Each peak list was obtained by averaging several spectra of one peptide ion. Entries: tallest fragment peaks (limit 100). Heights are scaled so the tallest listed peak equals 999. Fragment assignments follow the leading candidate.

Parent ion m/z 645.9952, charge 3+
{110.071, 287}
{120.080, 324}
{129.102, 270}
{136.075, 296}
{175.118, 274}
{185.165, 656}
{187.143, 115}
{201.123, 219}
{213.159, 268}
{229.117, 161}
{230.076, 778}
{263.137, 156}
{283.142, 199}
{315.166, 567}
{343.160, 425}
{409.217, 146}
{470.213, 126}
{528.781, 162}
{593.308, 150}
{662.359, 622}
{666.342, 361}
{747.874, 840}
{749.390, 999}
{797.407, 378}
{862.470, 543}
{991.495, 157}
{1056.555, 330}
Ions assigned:
y1 +R	175.118
y3 +YA	409.217
y6 +PGV	662.359
y7 +S	749.390
y8 +I	862.470
y10 +GH	1056.555
y10++	528.781
y12++ +FQ	666.342
y13++ +Y	747.874
y14++ +V	797.407
b3 +GGD	230.076
b4 +L	343.160
a4	315.166
int LV-CO	185.165
int IS	201.123
int LV	213.159
int DL	229.117
int VY	263.137
int FQGH	470.213
imm H	110.071
imm F	120.080
imm Y	136.075
ID: GGDLVYFQGHISPGVYAR
Match confidence: 99%
Modified residues: none | Theoretical neutral mass: 1934.9639 Da | Explained intensity: 91% | Bond coverage: 10 of 17 | Source protein: Pyruvate dehydrogenase E1 component (aceE, P0AFG8) | Residues: 134-151

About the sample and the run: This sample is of Escherichia coli origin. MS/MS fragmentation: HCD.